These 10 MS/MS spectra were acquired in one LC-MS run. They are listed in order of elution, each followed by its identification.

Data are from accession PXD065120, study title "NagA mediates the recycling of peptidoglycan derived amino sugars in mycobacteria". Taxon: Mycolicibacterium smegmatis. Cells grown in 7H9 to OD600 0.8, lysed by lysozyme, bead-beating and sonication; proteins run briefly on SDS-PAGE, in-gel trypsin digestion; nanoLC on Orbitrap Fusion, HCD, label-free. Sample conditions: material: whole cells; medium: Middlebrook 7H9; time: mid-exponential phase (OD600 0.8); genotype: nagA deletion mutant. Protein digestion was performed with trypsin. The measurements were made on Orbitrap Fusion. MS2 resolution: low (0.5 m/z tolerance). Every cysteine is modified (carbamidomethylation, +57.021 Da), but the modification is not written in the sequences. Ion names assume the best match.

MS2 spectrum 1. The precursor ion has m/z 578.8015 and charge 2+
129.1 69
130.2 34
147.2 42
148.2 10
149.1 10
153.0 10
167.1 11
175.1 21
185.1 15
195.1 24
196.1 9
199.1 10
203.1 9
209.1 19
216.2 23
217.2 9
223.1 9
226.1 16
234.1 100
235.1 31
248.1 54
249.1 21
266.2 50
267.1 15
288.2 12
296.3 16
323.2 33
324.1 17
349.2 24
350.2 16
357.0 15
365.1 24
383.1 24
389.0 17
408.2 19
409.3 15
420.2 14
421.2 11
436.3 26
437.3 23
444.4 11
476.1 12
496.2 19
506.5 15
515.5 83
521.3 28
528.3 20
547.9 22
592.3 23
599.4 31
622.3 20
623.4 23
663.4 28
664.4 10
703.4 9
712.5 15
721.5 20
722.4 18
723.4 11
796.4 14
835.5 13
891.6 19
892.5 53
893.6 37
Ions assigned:
147.2,y1 +K
234.1,y2 +S
349.2,y3 +D
420.2,y4 +A
521.3,y5 +T
622.3,y6 +T
721.5,y7 +V
891.6,y9 +GL
129.1,b2 +GA
266.2,b3 +H
323.2,b4 +G
436.3,b5 +L
216.2,y2-H2O
703.4,y7-H2O
248.1,b3-H2O
408.2,a5
Best candidate: GAHGLVTTADSK
Assignment confidence: confident
Calculated monoisotopic mass: 1155.5884 Da | Organism: Mycolicibacterium smegmatis | Observed mass: 1155.588 Da

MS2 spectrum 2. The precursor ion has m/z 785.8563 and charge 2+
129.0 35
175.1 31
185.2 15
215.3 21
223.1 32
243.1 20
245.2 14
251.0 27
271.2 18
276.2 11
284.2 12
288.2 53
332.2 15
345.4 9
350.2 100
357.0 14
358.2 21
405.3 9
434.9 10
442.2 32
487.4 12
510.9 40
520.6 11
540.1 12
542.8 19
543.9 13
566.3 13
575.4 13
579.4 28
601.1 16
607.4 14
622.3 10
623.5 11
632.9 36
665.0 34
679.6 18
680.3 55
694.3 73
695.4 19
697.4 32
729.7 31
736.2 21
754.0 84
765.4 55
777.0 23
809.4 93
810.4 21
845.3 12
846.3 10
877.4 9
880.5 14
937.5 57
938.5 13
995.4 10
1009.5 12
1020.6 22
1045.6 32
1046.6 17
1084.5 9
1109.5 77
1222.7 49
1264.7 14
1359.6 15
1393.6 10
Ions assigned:
175.1,y1 +R
288.2,y2 +L
694.3,y6
809.4,y7 +D
405.3,y7++
937.5,y8 +K
1084.5,y9 +M(+15.99)
542.8,y9++
607.4,y10++ +E
665.0,y11++ +D
729.7,y12++ +E
243.1,b2 +IE
358.2,b3 +D
877.4,b7
271.2,y2-NH3
215.3,a2
487.4,b4 or b9-H2O++
777.0,precursor-H2O++
695.4,y6 isotope
810.4,y7 isotope
938.5,y8 isotope
Best candidate: IEDEM(+15.99)KDGGYELR
Assignment confidence: confident
Calculated monoisotopic mass: 1569.6981 Da | Organism: Mycolicibacterium smegmatis | Observed mass: 1569.698 Da

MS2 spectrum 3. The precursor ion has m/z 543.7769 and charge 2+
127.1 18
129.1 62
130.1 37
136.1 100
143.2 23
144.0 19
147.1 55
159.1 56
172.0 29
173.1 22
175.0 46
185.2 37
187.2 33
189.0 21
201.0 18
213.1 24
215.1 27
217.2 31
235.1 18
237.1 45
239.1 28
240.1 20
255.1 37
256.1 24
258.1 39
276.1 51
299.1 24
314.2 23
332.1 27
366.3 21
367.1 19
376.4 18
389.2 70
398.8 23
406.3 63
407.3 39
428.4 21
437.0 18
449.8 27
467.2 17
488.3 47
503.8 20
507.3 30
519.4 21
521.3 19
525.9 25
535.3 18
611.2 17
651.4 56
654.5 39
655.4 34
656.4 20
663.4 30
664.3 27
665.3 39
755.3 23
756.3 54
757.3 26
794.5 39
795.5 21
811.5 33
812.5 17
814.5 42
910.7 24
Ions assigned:
147.1,y1 +K
276.1,y2 +E
389.2,y3 +L
488.3,y4 +V
651.4,y5 +Y
814.5,y6 +Y
172.0,b2 +NG
811.5,b7
129.1,y1-H2O
255.1,b3-H2O
136.1,immonium Y
812.5,b7 isotope
Best candidate: NGTYYVLEK
Assignment confidence: confident
Calculated monoisotopic mass: 1085.5393 Da | Observed mass: 1085.539 Da

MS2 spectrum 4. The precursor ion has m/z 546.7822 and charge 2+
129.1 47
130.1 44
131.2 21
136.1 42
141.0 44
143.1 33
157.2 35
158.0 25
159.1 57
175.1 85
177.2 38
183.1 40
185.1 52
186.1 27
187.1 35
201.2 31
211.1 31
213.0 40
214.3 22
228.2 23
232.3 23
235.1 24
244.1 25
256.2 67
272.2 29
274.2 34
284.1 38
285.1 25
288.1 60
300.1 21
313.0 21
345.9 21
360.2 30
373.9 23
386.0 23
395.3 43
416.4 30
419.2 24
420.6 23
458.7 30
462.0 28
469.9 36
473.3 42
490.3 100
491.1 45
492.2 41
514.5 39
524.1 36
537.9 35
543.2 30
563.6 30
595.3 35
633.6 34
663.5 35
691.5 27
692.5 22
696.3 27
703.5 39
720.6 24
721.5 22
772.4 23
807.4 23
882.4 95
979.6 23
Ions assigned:
395.3,y3 +TFK
524.1,y4 +E
595.3,y5 +A
696.3,y6 +T
882.4,y8 +DA
979.6,y9 +P
490.3,y9++
211.1,b2 +LP
129.1,y1-H2O
183.1,a2
537.9,precursor-H2O++
Best candidate: LPDATAETFK
Assignment confidence: confident
Calculated monoisotopic mass: 1091.5499 Da | Observed mass: 1091.550 Da

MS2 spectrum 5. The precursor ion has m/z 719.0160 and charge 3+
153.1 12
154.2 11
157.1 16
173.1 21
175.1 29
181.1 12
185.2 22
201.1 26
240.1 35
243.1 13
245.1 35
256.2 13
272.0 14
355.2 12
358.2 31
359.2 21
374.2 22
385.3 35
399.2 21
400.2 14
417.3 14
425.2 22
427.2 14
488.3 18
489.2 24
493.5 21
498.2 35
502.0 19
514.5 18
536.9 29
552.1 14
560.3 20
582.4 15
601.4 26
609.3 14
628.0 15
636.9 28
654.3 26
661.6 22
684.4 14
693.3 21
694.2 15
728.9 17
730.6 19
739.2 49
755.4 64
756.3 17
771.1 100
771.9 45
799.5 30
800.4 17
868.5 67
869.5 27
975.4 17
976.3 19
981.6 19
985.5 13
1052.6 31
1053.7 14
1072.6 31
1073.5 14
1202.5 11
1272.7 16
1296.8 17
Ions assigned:
175.1,y1 +R
427.2,y3 +HD
498.2,y4 +A
654.3,y6 +GV
755.4,y7 +T
868.5,y8 +L
981.6,y9 +I
1052.6,y10 +A
771.1,y14++
514.5,y14+++
157.1,y1-H2O
240.1,b3-H2O
552.1,y15+++ or b10++
756.3,y7 isotope
869.5,y8 isotope
1053.7,y10 isotope
Best candidate: GSIEDIPM(+15.99)EDAILTGVAHDR
Assignment confidence: confident
Calculated monoisotopic mass: 2154.0263 Da | Organism: Mycolicibacterium smegmatis | Observed mass: 2154.026 Da

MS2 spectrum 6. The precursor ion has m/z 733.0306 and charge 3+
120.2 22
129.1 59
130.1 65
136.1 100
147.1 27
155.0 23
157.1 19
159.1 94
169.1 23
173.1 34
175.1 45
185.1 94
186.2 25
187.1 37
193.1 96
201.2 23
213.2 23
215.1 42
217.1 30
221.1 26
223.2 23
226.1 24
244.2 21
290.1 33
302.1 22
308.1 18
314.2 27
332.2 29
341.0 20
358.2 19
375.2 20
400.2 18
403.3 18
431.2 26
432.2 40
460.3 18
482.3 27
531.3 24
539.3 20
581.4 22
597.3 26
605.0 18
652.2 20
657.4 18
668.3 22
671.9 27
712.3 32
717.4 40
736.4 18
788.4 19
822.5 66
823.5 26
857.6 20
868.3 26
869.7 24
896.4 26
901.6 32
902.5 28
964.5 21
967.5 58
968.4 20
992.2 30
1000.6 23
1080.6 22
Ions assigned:
175.1,y1 +R
482.3,y4 +YSG
597.3,y5 +D
712.3,y6 +D
896.4,y8 +AL
967.5,y9 +A
1080.6,y10 +I
605.0,y11++ +K
992.2,y19++
215.1,b2 +VD
157.1,y1-H2O
187.1,a2
431.2,a4
120.2,immonium F
136.1,immonium Y
968.4,y9 isotope
Best candidate: VDPFSVSAADKIAALDDYSGR
Assignment confidence: confident
Calculated monoisotopic mass: 2196.0699 Da | Organism: Mycolicibacterium smegmatis | Observed mass: 2196.070 Da

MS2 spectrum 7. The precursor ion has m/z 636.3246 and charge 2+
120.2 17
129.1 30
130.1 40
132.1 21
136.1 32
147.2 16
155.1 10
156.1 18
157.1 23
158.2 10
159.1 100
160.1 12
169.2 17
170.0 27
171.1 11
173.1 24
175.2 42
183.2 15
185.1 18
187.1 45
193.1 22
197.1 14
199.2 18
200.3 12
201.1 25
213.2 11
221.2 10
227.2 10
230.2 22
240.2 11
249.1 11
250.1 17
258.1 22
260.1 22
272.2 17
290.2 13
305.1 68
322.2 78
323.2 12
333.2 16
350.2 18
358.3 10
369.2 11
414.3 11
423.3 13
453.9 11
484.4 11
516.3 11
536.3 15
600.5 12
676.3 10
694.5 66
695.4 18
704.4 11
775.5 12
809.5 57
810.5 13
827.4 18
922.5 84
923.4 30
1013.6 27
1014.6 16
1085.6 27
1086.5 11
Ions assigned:
175.2,y1 +R
423.3,y3 +TF
536.3,y4 +L
694.5,y6 +GT
809.5,y7 +D
922.5,y8 +L
1085.6,y9 +Y
350.2,b2 +WY
157.1,y1-H2O
305.1,y2-NH3
322.2,y2 or a2
120.2,immonium F
136.1,immonium Y
695.4,y6 isotope
810.5,y7 isotope
923.4,y8 isotope
1086.5,y9 isotope
Best candidate: WYLDGTLTFR
Assignment confidence: confident
Calculated monoisotopic mass: 1270.6346 Da | Organism: Mycolicibacterium smegmatis | Observed mass: 1270.635 Da

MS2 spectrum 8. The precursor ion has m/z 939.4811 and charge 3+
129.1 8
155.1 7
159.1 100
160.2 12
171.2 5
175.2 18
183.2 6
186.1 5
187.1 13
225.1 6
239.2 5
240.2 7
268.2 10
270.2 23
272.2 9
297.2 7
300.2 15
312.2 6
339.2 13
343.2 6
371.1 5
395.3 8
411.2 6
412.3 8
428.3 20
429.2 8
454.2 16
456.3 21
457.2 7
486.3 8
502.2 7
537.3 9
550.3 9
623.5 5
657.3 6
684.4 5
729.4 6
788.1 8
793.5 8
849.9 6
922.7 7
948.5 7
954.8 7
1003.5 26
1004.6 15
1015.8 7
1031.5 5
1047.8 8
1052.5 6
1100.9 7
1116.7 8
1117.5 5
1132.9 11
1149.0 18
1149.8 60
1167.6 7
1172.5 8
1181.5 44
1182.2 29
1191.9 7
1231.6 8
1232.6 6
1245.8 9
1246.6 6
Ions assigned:
175.2,y1 +R
550.3,y4 +M(+15.99)ID
1003.5,y8
502.2,y8++
1116.7,y9 +I
1231.6,y10 +D
1047.8,y19++
1132.9,y21++ +GL
1181.5,y22++ +P
788.1,y22+++
270.2,b3 +VGL
456.3,b4 +W
272.2,y2-H2O
129.1,a2
428.3,a4
159.1,immonium W
457.2,b4 isotope
1004.6,y8 isotope
1117.5,y9 isotope
1232.6,y10 isotope
Best candidate: VGLWPGLADTFGSGKVDIPLQDM(+15.99)IDR
Assignment confidence: fairly confident
Calculated monoisotopic mass: 2815.4215 Da | Organism: Mycolicibacterium smegmatis | Observed mass: 2815.421 Da

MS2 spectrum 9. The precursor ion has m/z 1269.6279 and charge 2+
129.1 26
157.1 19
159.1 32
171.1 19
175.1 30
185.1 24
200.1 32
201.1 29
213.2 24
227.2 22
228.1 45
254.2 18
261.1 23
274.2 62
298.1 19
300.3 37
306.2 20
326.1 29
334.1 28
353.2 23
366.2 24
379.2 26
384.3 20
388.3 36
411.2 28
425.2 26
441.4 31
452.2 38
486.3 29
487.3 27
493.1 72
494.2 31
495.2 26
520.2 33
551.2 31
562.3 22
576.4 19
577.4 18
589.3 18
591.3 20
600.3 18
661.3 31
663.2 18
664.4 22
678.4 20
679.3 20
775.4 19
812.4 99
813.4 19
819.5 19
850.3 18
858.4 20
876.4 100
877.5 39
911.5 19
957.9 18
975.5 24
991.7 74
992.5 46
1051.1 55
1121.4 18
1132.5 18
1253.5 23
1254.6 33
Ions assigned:
452.2,y4
551.2,y5 +V
664.4,y6 +I
975.5,y9 +VPD
171.1,b2 +LG
300.3,b3 +E
486.3,b4 +W
819.5,b6 +FW
129.1,y1-H2O
200.1,y2-H2O
858.4,b7-H2O
876.4,y8 or b7
159.1,immonium W
Best candidate: LGEWFWGFQQQGVVPDIVSM(+15.99)AK
Assignment confidence: fairly confident
Calculated monoisotopic mass: 2537.2413 Da | Organism: Mycolicibacterium smegmatis | Observed mass: 2537.241 Da

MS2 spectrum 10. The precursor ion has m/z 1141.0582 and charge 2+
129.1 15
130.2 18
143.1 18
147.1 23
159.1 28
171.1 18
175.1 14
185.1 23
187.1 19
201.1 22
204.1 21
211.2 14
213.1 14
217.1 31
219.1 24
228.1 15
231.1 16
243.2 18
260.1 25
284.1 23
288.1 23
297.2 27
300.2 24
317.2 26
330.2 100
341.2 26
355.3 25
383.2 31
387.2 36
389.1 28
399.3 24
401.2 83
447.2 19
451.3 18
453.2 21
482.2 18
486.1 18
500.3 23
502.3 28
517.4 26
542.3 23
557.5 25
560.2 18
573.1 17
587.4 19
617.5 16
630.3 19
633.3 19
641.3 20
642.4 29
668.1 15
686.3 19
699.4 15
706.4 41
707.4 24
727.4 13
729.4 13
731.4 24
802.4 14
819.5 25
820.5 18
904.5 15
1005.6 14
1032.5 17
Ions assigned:
147.1,y1 +K
260.1,y2 +L
389.1,y3 +E
502.3,y4 +I
706.4,y6 +GM(+15.99)
819.5,y7 +I
1032.5,y9 +NV
217.1,b2 +TD
330.2,b3 +L
401.2,b4 +A
500.3,b5 +V
686.3,b6 +W
129.1,y1-H2O
243.2,y2-NH3
802.4,y7-NH3
383.2,b4-H2O
482.2,b5-H2O
729.4,a7
159.1,immonium W
707.4,y6 isotope
Best candidate: TDLAVWAEDTM(+15.99)NVIGM(+15.99)IELK
Assignment confidence: confident
Calculated monoisotopic mass: 2280.1018 Da | Organism: Mycolicibacterium smegmatis | Observed mass: 2280.102 Da